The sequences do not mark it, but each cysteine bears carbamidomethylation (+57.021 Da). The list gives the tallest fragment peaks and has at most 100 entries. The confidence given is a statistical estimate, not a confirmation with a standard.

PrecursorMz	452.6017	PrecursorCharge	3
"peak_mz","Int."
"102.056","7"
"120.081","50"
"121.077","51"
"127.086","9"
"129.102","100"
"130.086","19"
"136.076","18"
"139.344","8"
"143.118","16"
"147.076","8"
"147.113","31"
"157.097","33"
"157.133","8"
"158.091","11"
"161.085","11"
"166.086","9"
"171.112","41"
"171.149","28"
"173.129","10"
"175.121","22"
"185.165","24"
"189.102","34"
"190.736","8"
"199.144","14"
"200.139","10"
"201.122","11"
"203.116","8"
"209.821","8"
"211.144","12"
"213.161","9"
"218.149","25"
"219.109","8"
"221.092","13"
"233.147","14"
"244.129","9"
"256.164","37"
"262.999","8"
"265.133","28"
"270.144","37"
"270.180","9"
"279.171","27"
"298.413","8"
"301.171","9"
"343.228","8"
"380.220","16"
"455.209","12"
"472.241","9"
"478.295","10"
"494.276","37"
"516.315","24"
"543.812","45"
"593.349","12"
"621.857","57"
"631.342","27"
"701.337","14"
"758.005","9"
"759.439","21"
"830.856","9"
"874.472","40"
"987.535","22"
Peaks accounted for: y1 +K at 147.113 | y2 +A at 218.149 | y6 at 516.315 | y7 +D at 631.342 | y8 +K at 759.439 | y8 2+ at 380.220 | y9 +D at 874.472 | y10 +L at 987.535 | y10 2+ at 494.276 | y11 2+ +V at 543.812 | y12 2+ +V at 593.349 | y13 2+ +G at 621.857 | b2 +IG at 171.112 | b3 +V at 270.180 | y1-H2O at 129.102 | y1-NH3 at 130.086 | y2-H2O at 200.139 | y2-NH3 at 201.122 | a2 at 143.118 | internal GVV at 256.164 | internal LDKD at 472.241
Candidates, best first:
1. IGVVLDKDGGALAK, probability 0.99
Elemental formula: C60H106N16O19 | Calculated monoisotopic mass: 1354.7820 Da | Mass error: +0.9 ppm | Share of listed intensity explained: 49% | Bonds covered: 10 of 13 | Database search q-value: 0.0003

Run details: In terms of species, the sample is from Physcomitrium patens. The sample: material: protonema; treatment: high light; time: 1 h; mixed genotypes: wild type background (plastid roGFP2 sensor line) and gr1 knockout. For digestion, trypsin was used. The instrument in this experiment was Q Exactive; ions were fragmented by HCD.